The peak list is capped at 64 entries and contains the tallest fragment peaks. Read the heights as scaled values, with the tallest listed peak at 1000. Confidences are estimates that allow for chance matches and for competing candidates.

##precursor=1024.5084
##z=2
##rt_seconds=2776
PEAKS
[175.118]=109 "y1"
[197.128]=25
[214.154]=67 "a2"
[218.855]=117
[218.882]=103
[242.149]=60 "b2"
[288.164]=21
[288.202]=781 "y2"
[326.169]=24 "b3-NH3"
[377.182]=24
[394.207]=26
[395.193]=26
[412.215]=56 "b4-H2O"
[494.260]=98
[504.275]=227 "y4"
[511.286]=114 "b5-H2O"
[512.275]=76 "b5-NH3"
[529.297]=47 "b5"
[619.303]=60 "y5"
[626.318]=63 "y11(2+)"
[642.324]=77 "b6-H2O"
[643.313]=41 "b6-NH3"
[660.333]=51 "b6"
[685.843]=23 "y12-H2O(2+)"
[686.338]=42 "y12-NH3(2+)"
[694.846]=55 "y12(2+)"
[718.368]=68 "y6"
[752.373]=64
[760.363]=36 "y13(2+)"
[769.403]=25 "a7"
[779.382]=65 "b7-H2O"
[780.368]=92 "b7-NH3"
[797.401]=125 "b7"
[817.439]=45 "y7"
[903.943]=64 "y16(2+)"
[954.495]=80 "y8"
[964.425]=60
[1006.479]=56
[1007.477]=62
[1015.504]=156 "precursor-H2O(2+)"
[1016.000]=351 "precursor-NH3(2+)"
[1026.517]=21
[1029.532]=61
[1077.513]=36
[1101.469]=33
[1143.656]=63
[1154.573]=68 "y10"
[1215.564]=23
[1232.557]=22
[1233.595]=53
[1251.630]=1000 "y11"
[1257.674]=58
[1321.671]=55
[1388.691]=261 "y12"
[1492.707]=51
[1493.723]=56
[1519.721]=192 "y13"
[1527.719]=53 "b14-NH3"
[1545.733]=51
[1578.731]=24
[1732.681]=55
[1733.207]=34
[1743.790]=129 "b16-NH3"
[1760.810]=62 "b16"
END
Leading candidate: QITSVMHPEAHVVDTDIR
Chance of being right: 90%
Competing matches: none in contention
Mods: none; Calculated mass: 2047.0157 Da; Precursor error: -6.6 ppm; Intensity explained: 78%; Bonds covered: 12 of 17; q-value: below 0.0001; Measured neutral mass: 2047.002 Da; Order not shown by the fragments: Q1-I2, T3-V5, E9-A10, T15-D16

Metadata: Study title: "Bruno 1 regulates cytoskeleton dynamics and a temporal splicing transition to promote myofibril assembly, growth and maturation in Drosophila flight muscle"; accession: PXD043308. The sample is from Drosophila melanogaster. Conditions of this sample: material: flight muscle. Cleavage enzyme: trypsin. Spectra from Q Exactive HF, fragmentation method HCD.